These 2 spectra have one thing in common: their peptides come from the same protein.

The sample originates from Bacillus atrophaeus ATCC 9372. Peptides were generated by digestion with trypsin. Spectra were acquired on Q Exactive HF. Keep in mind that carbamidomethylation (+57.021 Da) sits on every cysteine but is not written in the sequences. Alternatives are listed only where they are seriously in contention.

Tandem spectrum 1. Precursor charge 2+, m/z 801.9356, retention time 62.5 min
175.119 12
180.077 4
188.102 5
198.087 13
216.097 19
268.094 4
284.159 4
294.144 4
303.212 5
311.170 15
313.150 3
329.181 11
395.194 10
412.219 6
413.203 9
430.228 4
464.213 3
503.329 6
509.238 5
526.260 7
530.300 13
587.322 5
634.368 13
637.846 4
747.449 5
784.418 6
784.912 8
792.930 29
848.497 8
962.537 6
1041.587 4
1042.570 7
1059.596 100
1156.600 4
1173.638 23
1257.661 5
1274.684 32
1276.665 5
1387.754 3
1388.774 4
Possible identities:
1. QSITNPNTIMSIKR [high, 99%]
What each peak is: 175.119 -> y1+ | 188.102 -> a2+ | 198.087 -> b2-H2O+ | 216.097 -> b2+ | 303.212 -> y2+ | 311.170 -> b3-H2O+ | 313.150 -> int(TNP) | 329.181 -> b3+ | 412.219 -> b4-H2O+ | 413.203 -> b4-NH3+ | 430.228 -> b4+ | 503.329 -> y4+ | 526.260 -> b5-H2O+ | 530.300 -> y9++ | 587.322 -> y10++ | 634.368 -> y5+ | 637.846 -> y11++ | 747.449 -> y6+ | 792.930 -> prec-H2O++ | 848.497 -> y7+ | 962.537 -> y8+ | 1041.587 -> y9-H2O+ | 1042.570 -> y9-NH3+ | 1059.596 -> y9+ | 1156.600 -> y10-NH3+ | 1173.638 -> y10+ | 1257.661 -> y11-NH3+ | 1274.684 -> y11+

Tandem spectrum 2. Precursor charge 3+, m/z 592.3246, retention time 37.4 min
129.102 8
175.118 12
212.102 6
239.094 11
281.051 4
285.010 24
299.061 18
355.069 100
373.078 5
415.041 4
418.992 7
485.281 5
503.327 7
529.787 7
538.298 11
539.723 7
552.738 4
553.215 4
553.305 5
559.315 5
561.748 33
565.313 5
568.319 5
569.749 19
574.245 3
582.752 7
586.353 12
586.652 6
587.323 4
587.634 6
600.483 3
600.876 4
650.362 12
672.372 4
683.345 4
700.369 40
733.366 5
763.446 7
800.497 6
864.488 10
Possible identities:
1. RQSITNPNTIM[Oxidation]SIKR [high, 99%]
What each peak is: 175.118 -> y1+ | 485.281 -> b4+ | 503.327 -> y4+ | 529.787 -> y9-NH3++ | 538.298 -> y9++ | 568.319 -> b5-H2O+ | 586.652 -> prec-NH3+++ | 650.362 -> y5+ | 672.372 -> a6+ | 683.345 -> b6-NH3+ | 700.369 -> b6+ | 763.446 -> y6+ | 800.497 -> y7-CH4SO+ | 864.488 -> y7+

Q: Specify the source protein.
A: Chaperone protein DnaK (dnaK, A0ABN3ZBE7).

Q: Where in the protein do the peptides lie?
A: RQSITNPNTIMSIKR (55-69), QSITNPNTIMSIKR (56-69).

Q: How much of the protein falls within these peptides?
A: Of 613 residues, they cover 15 (2%).